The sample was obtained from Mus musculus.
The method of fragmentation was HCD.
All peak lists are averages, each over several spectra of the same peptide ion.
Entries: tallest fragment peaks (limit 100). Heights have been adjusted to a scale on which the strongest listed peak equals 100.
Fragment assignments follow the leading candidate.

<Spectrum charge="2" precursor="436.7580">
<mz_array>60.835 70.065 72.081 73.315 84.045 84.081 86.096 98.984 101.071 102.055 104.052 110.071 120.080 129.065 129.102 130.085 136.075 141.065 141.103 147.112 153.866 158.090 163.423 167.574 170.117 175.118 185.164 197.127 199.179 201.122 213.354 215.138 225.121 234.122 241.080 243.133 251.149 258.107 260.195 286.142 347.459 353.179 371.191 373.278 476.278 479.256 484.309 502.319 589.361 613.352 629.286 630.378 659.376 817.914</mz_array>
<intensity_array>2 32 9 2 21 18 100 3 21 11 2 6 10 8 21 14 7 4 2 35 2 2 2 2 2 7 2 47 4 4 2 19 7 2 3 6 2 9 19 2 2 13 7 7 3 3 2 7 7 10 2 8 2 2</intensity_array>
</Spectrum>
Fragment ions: Imm-E-H2O = 84.045, Imm-K-NH3 = 84.081, Imm-L/I = 86.096, Imm-Q = 101.071, a1 = 102.055, y1-H2O = 129.102, y1-NH3 = 130.085, y1 = 147.112, a2 = 215.138, b2-H2O = 225.121, b2 = 243.133, int. QE = 258.107, y2 = 260.195, b3-H2O = 353.179, b3 = 371.191, y3 = 373.278, y4-H2O = 484.309, y4 = 502.319, y5-NH3 = 613.352, y5 = 630.378
Matches: {"ELQELLK": "85%"}
Mods: none
Chemical formula: C39H69N9O13
Theoretical neutral mass: 871.5015 Da
Backbone bonds with an ion: 5 of 6
Residues the ladder does not order: E1-L2